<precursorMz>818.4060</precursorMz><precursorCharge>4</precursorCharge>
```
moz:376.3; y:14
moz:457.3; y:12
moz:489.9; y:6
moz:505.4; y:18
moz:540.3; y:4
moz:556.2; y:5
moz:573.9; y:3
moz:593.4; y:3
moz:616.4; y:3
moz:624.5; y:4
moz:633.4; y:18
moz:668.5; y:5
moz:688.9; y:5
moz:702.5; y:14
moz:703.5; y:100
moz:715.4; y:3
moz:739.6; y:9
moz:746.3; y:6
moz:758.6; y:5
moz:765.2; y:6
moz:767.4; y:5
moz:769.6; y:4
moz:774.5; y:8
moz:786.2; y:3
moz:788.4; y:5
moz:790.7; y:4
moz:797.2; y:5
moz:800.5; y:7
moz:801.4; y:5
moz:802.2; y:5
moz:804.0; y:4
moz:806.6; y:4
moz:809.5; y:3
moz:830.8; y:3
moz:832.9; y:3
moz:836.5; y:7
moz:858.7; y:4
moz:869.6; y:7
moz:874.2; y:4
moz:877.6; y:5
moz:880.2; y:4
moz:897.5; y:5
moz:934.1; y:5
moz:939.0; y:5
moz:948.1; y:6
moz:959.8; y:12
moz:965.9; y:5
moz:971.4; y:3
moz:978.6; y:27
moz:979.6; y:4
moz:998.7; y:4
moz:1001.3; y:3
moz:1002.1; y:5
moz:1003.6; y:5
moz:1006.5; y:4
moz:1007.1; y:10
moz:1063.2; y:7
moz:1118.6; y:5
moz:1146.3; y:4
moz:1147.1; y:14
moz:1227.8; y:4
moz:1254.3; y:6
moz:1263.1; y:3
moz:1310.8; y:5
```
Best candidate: [TMT6plex]-VQPPPETPAEEEMETETEAEALQEK[TMT6plex], very high, 99%
Molecular formula: C134[13C]8H226N30[15N]2O53S | Monoisotopic mass: 3269.5903 Da | Mass error: +1.4 ppm | Bonds covered: 11 of 24 | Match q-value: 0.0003 | Order not fixed by the main ion series: V1-Q2, P3-E6, P8-E10, T15-L22
Peaks accounted for: y1+ (376.3) | y2+ (505.4) | y3+ (633.4) | y11++ (739.6) | y12++ (804.0) | y13++ (869.6) | y14++ (934.1) | y15++ (998.7) | y18++ (1147.1) | b2+ (457.3) | b6+ (877.6) | b7+ (978.6) | y3-NH3+ (616.4) | b7+ isotope (979.6)

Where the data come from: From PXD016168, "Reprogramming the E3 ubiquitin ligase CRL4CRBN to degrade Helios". The sample originates from Homo sapiens. Experimental condition: run type: fraction series; strain: Jurkat; material: cells; health: T-cell acute lymphoblastic leukemia cell line; time: 4 hours; tmt channels: vehicle (DMSO) x3, ALV1 1 µM, ALV2 1 µM; fraction: 13. The digestion used trypsin. Instrument: Orbitrap Fusion Lumos (fragmentation by CID). Expect fragment mass errors of up to 0.5 m/z.